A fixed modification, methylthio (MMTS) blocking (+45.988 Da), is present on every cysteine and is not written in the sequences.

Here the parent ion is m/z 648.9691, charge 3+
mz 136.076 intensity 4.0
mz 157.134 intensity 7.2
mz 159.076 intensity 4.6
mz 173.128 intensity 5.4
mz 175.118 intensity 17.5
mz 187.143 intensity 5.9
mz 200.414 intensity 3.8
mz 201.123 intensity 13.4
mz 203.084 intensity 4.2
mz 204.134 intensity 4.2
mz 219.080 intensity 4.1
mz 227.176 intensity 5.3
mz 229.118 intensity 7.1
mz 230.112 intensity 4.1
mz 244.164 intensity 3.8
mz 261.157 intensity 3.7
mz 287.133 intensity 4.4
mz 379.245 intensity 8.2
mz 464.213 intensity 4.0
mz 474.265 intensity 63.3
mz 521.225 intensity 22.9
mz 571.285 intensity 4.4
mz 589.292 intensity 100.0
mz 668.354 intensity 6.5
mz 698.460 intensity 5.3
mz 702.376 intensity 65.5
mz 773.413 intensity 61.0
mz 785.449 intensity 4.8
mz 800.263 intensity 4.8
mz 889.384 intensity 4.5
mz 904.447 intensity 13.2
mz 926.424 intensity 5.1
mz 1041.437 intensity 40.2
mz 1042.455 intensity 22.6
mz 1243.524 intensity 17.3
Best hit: KIHDTSDEDMAIN(+0.98)GLER
P(correct): 99%
Alternatives: none found
Calculated monoisotopic mass: 1943.8895 Da
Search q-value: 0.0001
Protein match: Inorganic phosphate transporter PHO84 (PHO84, P25297)
Protein positions: 298-314
Measured neutral mass: 1943.885 Da
Peak assignments:
y1 +R: 175.118
y4 +GLE: 474.265
y5 +N(+0.98): 589.292
y6 +I: 702.376
y7 +A: 773.413
y8 +M: 904.447
b3 +KIH: 379.245
b8: 926.424
b9 +D: 1041.437
b9(2+): 521.225
b11 +MA: 1243.524
y2-NH3: 287.133
y5-H2O: 571.285
int(IN(+0.98)-CO): 201.123
int(MA): 203.084
int(IN(+0.98)): 229.118

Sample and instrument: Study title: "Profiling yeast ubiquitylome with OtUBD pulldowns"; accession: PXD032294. The sample analysed here came from Saccharomyces cerevisiae. The digest was prepared with trypsin. MS/MS acquired on Q Exactive.